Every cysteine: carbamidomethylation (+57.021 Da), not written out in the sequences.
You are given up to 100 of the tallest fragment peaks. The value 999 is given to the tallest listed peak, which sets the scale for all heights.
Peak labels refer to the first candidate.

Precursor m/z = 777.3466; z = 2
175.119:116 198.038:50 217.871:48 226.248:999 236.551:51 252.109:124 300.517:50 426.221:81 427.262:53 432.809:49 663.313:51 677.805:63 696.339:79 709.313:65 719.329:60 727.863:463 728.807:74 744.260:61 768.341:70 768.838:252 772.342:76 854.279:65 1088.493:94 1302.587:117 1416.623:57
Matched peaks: y1 +R 175.119, y3 +HN 426.221, y9 1088.493, y11 +DV 1302.587, y12 +N 1416.623, b2 +HN 252.109, p-H2O++ 768.341, p-NH3++ 768.838
Proposed peptides:
  HNDVNFGTQDHNR | 90%
Mods: none; Chemical formula: C63H92N24O23; Share of listed intensity explained: 28%; Bonds covered: 5 of 12; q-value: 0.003; Neutral mass: 1552.679 Da; Order not shown by the fragments: D3-V4, N5-D10, H11-N12

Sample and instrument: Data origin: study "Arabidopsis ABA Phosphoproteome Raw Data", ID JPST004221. The sample derives from Arabidopsis thaliana. Recorded for this sample: strain: Col-0; genotype: wild type; material: shoot; treatment: abscisic acid (ABA); dose: 50 µM; time: 90 min; extract: phosphopeptide enrichment (HAMMOC). The digesting enzyme was trypsin. The instrument was Q Exactive, and the fragmentation method was HCD.